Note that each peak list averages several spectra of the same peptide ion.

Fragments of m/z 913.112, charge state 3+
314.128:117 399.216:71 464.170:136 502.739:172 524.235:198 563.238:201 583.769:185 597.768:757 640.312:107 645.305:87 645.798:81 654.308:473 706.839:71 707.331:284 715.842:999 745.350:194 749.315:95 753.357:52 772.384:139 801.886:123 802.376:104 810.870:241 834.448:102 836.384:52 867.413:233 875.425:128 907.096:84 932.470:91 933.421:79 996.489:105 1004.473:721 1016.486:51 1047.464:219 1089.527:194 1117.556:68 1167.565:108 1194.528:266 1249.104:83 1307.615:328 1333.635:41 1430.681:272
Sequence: KGTSTMTPENFLPTDIPATWAAMEK - 90%
Chemical formula: C121H189N29O39S2
Calculated mass: 2736.3139 Da
Explained intensity: 74%
Bond coverage: 10 of 24
Order not shown by the fragments: K1-T7, P8-E9, P17-A18, T19-K25
Fragment matches:
314.128 117 internal-PTD
399.216 71 unassigned
464.170 136 unassigned
502.739 172 y(9)²⁺
524.235 198 b(10)²⁺
563.238 201 unassigned
583.769 185 unassigned
597.768 757 b(11)²⁺
640.312 107 unassigned
645.305 87 b(12)-H2O²⁺
645.798 81 b(12)-NH3²⁺
654.308 473 b(12)²⁺
706.839 71 y(13)-H2O²⁺
707.331 284 b(7)
715.842 999 y(13)²⁺
745.350 194 unassigned
749.315 95 unassigned
753.357 52 b(14)²⁺
772.384 139 y(14)²⁺
801.886 123 unassigned
802.376 104 unassigned
810.870 241 b(15)²⁺
834.448 102 unassigned
836.384 52 y(7)
867.413 233 b(16)²⁺
875.425 128 unassigned
907.096 84 p-H2O³⁺
932.470 91 unassigned
933.421 79 b(9)
996.489 105 unassigned
1004.473 721 y(9)
1016.486 51 unassigned
1047.464 219 b(10)
1089.527 194 unassigned
1117.556 68 y(10)
1167.565 108 unassigned
1194.528 266 b(11)
1249.104 83 unassigned
1307.615 328 b(12)
1333.635 41 y(12)
1430.681 272 y(13)

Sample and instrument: Sample source (organism): Zea mays. Fragmentation method: CID.